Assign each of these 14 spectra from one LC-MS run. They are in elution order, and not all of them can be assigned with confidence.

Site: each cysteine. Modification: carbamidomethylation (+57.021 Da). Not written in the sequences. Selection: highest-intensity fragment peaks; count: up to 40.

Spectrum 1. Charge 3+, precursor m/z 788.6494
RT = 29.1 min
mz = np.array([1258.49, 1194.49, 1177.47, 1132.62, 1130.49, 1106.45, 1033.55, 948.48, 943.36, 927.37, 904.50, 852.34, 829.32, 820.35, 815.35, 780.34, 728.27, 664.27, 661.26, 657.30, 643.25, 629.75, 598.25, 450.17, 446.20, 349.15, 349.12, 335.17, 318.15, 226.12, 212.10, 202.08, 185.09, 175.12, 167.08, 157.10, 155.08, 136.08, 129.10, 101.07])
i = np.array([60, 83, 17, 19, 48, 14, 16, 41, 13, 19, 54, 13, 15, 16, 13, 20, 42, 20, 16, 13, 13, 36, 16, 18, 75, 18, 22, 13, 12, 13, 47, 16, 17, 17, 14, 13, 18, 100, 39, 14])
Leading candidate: NSM[Oxidation]TPNPGYQPSMNTSDM[Dioxidation]MGR (confidence 0.55); or NSM[Oxidation]TPNPGYQPSMNTSDMM[Dioxidation]GR (confidence 0.30)
Assigned peaks (first sequence): 101.07 is immonium Q, 136.08 is immonium Y, 175.12 is y1, 202.08 is b2, 318.15 is int. PGY, 349.12 is b3, 349.15 is int. GYQ, 446.20 is int. PGYQ, 450.17 is b4, 629.75 is y11 2+, 643.25 is b6-H2O, 657.30 is int. PNPGYQ, 661.26 is b6, 728.27 is y6, 829.32 is y7, 852.34 is y15 2+, 943.36 is y8, 1106.45 is b10, 1258.49 is y11

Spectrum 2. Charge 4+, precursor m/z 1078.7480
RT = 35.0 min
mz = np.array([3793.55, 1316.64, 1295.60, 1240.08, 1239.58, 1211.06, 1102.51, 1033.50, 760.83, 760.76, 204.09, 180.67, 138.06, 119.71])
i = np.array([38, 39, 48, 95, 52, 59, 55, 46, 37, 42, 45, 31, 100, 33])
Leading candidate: MRPQPYGGTNPYSQQQGPPSGPQQGHGYPGQ[Deamidated]PYGSQTPQR (confidence 0.25); or MRPQPYGGTNPYSQQQGPPSGPQQGHGYPGQPYGSQTPQR picked at isotope +1 (confidence 0.20); or MRPQPYGGTNPYSQ[Deamidated]QQGPPSGPQQGHGYPGQPYGSQTPQR (confidence 0.05); or something else (confidence 0.50)
Assigned peaks (first sequence): 1033.50 is y9, 1102.51 is b10, 1240.08 is y24 2+, 1295.60 is y25-NH3 2+, 1316.64 is y12

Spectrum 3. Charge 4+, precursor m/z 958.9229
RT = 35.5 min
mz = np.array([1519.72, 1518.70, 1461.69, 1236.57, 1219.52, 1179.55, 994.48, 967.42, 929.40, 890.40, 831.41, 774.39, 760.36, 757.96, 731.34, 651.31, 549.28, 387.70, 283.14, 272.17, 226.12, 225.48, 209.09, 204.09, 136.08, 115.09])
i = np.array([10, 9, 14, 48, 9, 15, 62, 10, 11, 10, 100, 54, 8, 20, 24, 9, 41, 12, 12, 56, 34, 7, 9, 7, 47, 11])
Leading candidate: QPSGGQIHTGMGSYQQNSM[Oxidation]GSYGPQGGQYGPQGGYPR picked at isotope +2 (confidence 0.45); or QPSGGQIHTGM[Oxidation]GSYQQNSMGSYGPQGGQYGPQGGYPR picked at isotope +2 (confidence 0.45); or something else (confidence 0.10)
Assigned peaks (first sequence): 136.08 is immonium Y, 209.09 is b2-NH3, 226.12 is b2, 272.17 is y2, 283.14 is int. GPQ, 387.70 is y7 2+, 549.28 is y5, 651.31 is b7-NH3, 731.34 is y14 2+, 774.39 is y7, 831.41 is y8, 994.48 is y9, 1179.55 is y11, 1236.57 is y12, 1461.69 is y14, 1518.70 is y15, 1519.72 is y15 iso1

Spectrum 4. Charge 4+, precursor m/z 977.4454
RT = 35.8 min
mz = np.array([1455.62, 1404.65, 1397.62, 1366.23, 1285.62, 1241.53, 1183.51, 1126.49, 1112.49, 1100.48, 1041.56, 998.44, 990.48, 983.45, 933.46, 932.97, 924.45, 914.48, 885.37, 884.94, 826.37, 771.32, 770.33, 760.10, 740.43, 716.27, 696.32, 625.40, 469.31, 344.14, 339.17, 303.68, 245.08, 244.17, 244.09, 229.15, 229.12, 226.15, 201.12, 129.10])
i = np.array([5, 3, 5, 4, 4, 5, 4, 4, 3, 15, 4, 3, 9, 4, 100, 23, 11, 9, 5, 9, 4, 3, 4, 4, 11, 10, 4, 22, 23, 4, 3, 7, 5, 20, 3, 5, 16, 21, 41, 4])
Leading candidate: DLDENEVERPEEENASANPPSGIEDETAEN[Deamidated]GVPKPK (confidence 0.90)
Assigned peaks: 129.10 is y1-H2O, 201.12 is a2, 226.15 is y2-H2O, 229.12 is b2, 244.09 is int. EN, 244.17 is y2, 245.08 is int. DE, 339.17 is int. PPSG, 344.14 is b3, 469.31 is y4, 625.40 is y6, 716.27 is b6, 740.43 is y7, 884.94 is y17 2+, 885.37 is b15 2+, 924.45 is y18-H2O 2+, 933.46 is y18 2+, 990.48 is y19 2+, 1041.56 is y10, 1100.48 is b9, 1285.62 is y12, 1455.62 is b12

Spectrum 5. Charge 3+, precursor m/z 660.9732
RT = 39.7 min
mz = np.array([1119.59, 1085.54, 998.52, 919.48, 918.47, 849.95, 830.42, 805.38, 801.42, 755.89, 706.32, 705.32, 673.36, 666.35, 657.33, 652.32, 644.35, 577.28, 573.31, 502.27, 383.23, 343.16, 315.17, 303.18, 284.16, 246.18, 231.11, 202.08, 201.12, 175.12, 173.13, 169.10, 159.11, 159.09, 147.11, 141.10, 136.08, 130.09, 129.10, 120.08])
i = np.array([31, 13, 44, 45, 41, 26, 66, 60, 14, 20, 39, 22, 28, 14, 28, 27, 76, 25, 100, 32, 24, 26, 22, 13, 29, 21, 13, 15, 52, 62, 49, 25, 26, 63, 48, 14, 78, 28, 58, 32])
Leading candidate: DM[Oxidation]GAQYAAASPAWAAAQQR picked at isotope +1 (confidence 0.90)
Assigned peaks: 136.08 is immonium Y, 159.09 is immonium W, 175.12 is y1, 303.18 is y2, 502.27 is y4, 573.31 is y5, 644.35 is y6, 830.42 is y7, 998.52 is y9, 1085.54 is y10

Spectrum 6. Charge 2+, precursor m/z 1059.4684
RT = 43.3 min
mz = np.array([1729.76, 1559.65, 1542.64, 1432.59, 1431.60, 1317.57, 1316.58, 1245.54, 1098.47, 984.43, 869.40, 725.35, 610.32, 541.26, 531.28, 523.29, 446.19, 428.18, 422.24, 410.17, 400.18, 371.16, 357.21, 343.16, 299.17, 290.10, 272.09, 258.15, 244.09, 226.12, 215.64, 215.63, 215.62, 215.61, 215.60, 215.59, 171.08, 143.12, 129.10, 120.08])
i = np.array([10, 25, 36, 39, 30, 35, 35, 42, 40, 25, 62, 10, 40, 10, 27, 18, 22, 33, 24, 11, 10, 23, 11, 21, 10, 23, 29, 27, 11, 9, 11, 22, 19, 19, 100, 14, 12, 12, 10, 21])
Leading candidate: SN[Deamidated]SVGIQDAFNDGSDSTFQK (confidence 0.98)
Assigned peaks: 120.08 is immonium F, 129.10 is y1-H2O, 244.09 is int. QD, 258.15 is y2-NH3, 272.09 is b3-H2O, 290.10 is b3, 299.17 is int. GIQ, 357.21 is int. SVGI, 371.16 is b4-H2O, 422.24 is y3, 428.18 is b5-H2O, 446.19 is b5, 523.29 is y4, 541.26 is b6-H2O, 610.32 is y5, 725.35 is y6, 869.40 is y8, 984.43 is y9, 1098.47 is y10, 1245.54 is y11, 1316.58 is y12, 1317.57 is y12 iso1, 1431.60 is y13, 1432.59 is y13 iso1, 1542.64 is y14-NH3, 1559.65 is y14, 1729.76 is y16

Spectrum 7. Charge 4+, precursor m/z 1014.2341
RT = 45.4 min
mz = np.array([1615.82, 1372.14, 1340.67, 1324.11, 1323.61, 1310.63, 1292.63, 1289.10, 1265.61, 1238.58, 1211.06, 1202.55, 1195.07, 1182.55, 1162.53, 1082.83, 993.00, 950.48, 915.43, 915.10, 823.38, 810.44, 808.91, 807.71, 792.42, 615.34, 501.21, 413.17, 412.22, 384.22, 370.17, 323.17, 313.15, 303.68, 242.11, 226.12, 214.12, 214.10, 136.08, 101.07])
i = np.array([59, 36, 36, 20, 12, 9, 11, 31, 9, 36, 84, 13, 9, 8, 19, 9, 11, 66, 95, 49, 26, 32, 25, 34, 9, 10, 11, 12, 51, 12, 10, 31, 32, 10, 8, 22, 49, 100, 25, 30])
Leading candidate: SGPISPASIPGSQMPPQPPGSQSESSSHPALSQSPMPQER picked at isotope +1 (confidence 0.60); or something else (confidence 0.40)
Assigned peaks: 101.07 is immonium Q, 242.11 is b3, 313.15 is int. QSP, 323.17 is int. PPQ, 370.17 is int. PGSQ, 501.21 is int. PGSQM, 792.42 is b9-H2O, 807.71 is y23 3+, 810.44 is b9, 915.10 is y26 3+, 915.43 is y26 3+ iso1, 1162.53 is y22 2+, 1202.55 is y23-NH3 2+, 1211.06 is y23 2+, 1292.63 is b14-H2O, 1310.63 is b14, 1323.61 is y25 2+, 1324.11 is y25 2+ iso1, 1340.67 is y12, 1372.14 is y26 2+

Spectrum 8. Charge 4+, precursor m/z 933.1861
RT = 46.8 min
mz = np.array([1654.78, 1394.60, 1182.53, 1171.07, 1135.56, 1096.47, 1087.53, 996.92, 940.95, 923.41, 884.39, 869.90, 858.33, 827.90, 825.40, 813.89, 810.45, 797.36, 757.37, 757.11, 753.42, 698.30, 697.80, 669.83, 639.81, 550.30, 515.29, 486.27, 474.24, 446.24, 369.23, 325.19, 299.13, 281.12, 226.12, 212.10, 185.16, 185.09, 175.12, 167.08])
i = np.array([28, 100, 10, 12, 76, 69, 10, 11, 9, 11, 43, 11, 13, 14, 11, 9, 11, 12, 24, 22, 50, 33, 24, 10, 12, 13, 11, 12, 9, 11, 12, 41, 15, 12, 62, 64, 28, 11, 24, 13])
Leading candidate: VRTEPGIGPEGNMSTGAPQPNLMPSNPDSGMYSPSR picked at isotope +1 (confidence 0.85); or something else (confidence 0.15)
Assigned peaks: 167.08 is int. PS-H2O, 175.12 is y1, 185.09 is int. PS, 212.10 is int. PN, 226.12 is int. PQ, 281.12 is int. PSN-H2O, 299.13 is int. PSN, 325.19 is int. PNL, 446.24 is y4, 486.27 is b4, 550.30 is int. PQPNL, 669.83 is b13 2+, 697.80 is y13 2+, 698.30 is y13 2+ iso1, 753.42 is b7, 797.36 is y7, 810.45 is b8, 827.90 is b17 2+, 884.39 is y8, 1096.47 is y10, 1394.60 is y13, 1654.78 is b17

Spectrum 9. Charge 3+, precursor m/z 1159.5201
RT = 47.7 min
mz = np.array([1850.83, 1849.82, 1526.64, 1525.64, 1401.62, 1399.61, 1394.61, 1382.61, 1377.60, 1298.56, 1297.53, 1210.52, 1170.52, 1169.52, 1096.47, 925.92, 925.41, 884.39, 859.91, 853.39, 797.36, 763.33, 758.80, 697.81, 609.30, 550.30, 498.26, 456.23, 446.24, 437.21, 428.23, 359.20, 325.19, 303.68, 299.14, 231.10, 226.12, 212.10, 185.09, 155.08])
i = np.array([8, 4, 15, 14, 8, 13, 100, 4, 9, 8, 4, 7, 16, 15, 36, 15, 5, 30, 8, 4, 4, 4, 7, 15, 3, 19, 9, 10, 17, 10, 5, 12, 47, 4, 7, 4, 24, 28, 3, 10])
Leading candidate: TEPGIGPEGNMSTGAPQPNLMPSNPDSGMYSPSR picked at isotope +3 (confidence 0.90)
Assigned peaks: 155.08 is int. PG, 185.09 is int. PS, 212.10 is int. PN, 226.12 is int. PQ, 231.10 is b2, 299.14 is int. PSN, 325.19 is int. PNL, 359.20 is y3, 437.21 is int. PQPN, 446.24 is y4, 456.23 is int. PNLM, 498.26 is b5, 550.30 is int. PQPNL, 609.30 is y5, 697.81 is y13 2+, 763.33 is y14 2+, 797.36 is y7, 884.39 is y8, 925.41 is y17 2+, 925.92 is y17 2+ iso1, 1096.47 is y10, 1170.52 is b12, 1210.52 is y11, 1382.61 is b15-NH3, 1394.61 is y13, 1399.61 is b15, 1525.64 is y14, 1526.64 is y14 iso1, 1849.82 is y17, 1850.83 is y17 iso1

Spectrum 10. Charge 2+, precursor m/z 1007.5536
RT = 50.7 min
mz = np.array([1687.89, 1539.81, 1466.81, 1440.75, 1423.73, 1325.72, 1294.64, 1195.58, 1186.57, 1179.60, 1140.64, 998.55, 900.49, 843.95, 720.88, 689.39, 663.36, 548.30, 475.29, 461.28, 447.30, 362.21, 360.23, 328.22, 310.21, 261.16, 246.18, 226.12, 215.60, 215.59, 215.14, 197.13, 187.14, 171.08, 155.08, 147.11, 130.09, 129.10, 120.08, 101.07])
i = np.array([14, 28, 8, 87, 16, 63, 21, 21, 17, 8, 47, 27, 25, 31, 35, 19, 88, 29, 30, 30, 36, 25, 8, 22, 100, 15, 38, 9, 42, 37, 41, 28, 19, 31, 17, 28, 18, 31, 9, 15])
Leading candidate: LTLFVN[Deamidated]GQPRPLESSQVK (confidence 0.99)
Assigned peaks: 101.07 is immonium Q, 120.08 is immonium F, 129.10 is y1-H2O, 130.09 is y1-NH3, 147.11 is y1, 187.14 is a2, 197.13 is b2-H2O, 215.14 is b2, 226.12 is int. QP, 246.18 is y2, 261.16 is int. LF, 310.21 is b3-H2O, 328.22 is b3, 360.23 is int. LFV, 362.21 is int. TLF, 447.30 is a4, 461.28 is y4, 475.29 is b4, 548.30 is y5, 663.36 is y12 2+, 689.39 is b6, 720.88 is y13 2+, 843.95 is y15 2+, 900.49 is y16 2+, 998.55 is prec-H2O 2+, 1140.64 is y10, 1325.72 is y12, 1423.73 is y13-NH3, 1440.75 is y13, 1466.81 is b13, 1539.81 is y14

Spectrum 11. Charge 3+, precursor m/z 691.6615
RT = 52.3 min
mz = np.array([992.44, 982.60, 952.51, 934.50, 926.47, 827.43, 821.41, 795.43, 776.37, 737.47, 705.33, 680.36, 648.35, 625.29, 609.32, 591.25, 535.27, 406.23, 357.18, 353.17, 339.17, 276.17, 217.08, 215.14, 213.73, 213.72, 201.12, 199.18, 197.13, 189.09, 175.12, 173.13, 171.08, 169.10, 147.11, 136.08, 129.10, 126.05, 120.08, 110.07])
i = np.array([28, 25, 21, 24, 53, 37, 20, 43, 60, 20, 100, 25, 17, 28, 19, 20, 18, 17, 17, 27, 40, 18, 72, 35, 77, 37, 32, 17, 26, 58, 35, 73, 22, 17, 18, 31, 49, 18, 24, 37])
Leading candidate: SEASLHPVLM[Oxidation]SEAPW[Dioxidation]NTR (confidence 0.85); or something else (confidence 0.15)
Assigned peaks: 110.07 is immonium H, 175.12 is y1, 189.09 is a2, 217.08 is b2, 276.17 is y2, 353.17 is y5 2+, 591.25 is y4-NH3, 625.29 is b6, 705.33 is y5, 776.37 is y6, 821.41 is b8, 934.50 is b9, 992.44 is y8

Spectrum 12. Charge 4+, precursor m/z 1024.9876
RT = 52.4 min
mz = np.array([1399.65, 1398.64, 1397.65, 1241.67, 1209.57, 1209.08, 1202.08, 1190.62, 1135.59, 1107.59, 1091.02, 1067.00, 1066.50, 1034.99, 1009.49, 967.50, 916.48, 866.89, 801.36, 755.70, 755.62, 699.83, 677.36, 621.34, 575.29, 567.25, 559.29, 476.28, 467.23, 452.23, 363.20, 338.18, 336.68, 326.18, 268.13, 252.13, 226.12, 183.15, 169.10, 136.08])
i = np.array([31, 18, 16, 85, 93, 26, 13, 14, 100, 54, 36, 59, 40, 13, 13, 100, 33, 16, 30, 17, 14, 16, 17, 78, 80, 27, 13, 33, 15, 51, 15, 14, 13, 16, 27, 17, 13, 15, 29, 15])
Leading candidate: RPSYAPPPTPAPATQM[Oxidation]PSTPGFVGYNPYSHLAYN[Deamidated]NYR (confidence 0.80); or RPSYAPPPTPAPATQM[Oxidation]PSTPGFVGYNPYSHLAYNN[Deamidated]YR (confidence 0.10)
Assigned peaks (first sequence): 136.08 is immonium Y, 169.10 is int. AP, 336.68 is b6 2+, 338.18 is y2, 363.20 is int. APPP, 452.23 is y3, 467.23 is int. FVGY, 559.29 is b11-H2O 2+, 567.25 is y4, 575.29 is b5, 699.83 is y11 2+, 801.36 is y6, 866.89 is y14 2+, 967.50 is b9, 1067.00 is y18 2+, 1107.59 is a11, 1135.59 is b11, 1209.57 is y21 2+, 1397.65 is y24 2+, 1398.64 is y11

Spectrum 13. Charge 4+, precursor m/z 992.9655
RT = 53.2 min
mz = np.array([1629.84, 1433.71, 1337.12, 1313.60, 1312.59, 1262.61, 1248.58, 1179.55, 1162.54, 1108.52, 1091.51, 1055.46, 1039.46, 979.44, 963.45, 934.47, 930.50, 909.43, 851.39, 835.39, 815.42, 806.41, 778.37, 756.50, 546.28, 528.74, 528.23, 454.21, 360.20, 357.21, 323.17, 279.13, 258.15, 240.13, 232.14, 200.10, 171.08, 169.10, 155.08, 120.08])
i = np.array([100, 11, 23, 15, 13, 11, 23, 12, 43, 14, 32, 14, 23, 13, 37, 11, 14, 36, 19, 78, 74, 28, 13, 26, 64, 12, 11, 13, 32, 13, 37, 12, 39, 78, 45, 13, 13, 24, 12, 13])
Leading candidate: VSAPPGTNAQQNM[Oxidation]PPQMMGGPIQASAEVAQQGTMWQGR picked at isotope +1 (confidence 0.65); or VSAPP[Oxidation]GTNAQQNMPPQMMGGPIQASAEVAQQGTMWQGR picked at isotope +1 (confidence 0.10); or VSAPPGTNAQQNMPPQMM[Oxidation]GGPIQASAEVAQQGTMWQGR picked at isotope +1 (confidence 0.05); or VSAPPGTNAQQNMPPQM[Oxidation]MGGPIQASAEVAQQGTMWQGR picked at isotope +1 (confidence 0.05)
Assigned peaks (first sequence): 155.08 is int. PG, 169.10 is b2-H2O, 200.10 is int. AQ, 232.14 is y2, 240.13 is b3-H2O, 258.15 is b3, 323.17 is int. PPQ, 360.20 is y3, 454.21 is int. PPQM, 546.28 is y4, 778.37 is y6, 835.39 is y7, 963.45 is y8, 1091.51 is y9, 1162.54 is y10, 1312.59 is b13, 1313.60 is b13 iso1

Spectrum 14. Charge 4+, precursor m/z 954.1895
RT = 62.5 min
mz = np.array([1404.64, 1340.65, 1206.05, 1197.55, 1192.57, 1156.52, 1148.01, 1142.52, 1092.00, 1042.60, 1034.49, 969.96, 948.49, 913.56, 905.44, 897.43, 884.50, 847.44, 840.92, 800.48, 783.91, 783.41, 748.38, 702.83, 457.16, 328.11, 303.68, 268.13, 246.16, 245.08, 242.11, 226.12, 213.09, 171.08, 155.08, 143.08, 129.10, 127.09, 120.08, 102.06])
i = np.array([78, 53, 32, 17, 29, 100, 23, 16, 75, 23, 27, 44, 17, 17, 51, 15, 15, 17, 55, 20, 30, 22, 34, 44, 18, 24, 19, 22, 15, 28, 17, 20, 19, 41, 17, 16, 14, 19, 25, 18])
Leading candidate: RAFLQAILEHEEENEEEDEVPDDETLN[Deamidated]QMIAR (confidence 0.65); or RAFLQAILEHEEENEEEDEVPDDETLNQ[Deamidated]MIAR (confidence 0.20); or something else (confidence 0.15)
Assigned peaks (first sequence): 102.06 is immonium E, 120.08 is immonium F, 213.09 is int. PD, 245.08 is int. ED, 246.16 is y2, 328.11 is int. PDD, 457.16 is int. PDDE, 800.48 is b7, 840.92 is b14 2+, 905.44 is b15 2+, 913.56 is b8, 969.96 is b16 2+, 1034.49 is b17 2+, 1042.60 is b9, 1092.00 is b18 2+, 1148.01 is b19-NH3 2+, 1156.52 is b19 2+, 1197.55 is b20-NH3 2+, 1206.05 is b20 2+

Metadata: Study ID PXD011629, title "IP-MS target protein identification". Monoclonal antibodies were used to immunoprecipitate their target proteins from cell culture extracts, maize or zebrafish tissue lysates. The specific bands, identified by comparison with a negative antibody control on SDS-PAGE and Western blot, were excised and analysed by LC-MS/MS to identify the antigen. Experimental condition: material: SDS-PAGE gel band of immunoprecipitate; treatment: immunoprecipitation with monoclonal antibody; extract: antibody pull-down, in-gel digest. Enzymatic digestion was performed using trypsin. The experiment used HCD for fragmentation.